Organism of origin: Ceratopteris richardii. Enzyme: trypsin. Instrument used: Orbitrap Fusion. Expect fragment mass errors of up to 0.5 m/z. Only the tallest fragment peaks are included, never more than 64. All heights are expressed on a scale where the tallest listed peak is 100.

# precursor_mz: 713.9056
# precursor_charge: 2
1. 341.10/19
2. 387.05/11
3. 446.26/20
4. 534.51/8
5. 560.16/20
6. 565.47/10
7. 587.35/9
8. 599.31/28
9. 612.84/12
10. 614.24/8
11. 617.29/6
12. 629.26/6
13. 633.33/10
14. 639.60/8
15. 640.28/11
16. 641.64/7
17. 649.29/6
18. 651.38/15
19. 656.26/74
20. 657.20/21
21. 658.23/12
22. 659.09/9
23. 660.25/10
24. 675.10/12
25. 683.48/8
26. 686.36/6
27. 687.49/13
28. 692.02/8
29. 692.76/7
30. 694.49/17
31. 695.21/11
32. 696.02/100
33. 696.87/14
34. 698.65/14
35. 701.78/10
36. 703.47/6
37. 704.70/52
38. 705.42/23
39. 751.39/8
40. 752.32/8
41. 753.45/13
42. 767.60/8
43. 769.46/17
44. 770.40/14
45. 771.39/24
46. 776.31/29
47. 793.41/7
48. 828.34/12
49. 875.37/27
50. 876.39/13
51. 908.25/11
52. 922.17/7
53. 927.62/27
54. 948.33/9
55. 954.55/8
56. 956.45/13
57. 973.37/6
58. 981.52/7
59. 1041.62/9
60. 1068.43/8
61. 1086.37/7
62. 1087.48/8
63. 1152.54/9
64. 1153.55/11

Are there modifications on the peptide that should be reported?
No, there is none to report.

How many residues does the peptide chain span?
14 amino acid residues.

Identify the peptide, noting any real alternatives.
{"SWIISALGPNAVAK": 0.99}

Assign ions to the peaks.
656.26 y7, 704.70 parent-H2O^2, 599.31 y6, 927.62 y10, 771.39 b7, 657.20 y7 M+1, 769.46 y8, 753.45 b7-H2O, 828.34 b8, 1153.55 y12, 387.05 b3, 640.28 b6-H2O, 587.35 b5, 751.39 y8-H2O

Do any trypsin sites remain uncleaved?
No missed cleavages.

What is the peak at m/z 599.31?
The peak at m/z 599.31 is y6: the last 6 residues (PNAVAK), charge 1+.

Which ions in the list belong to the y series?
y6, y7, y8, y10 and y12.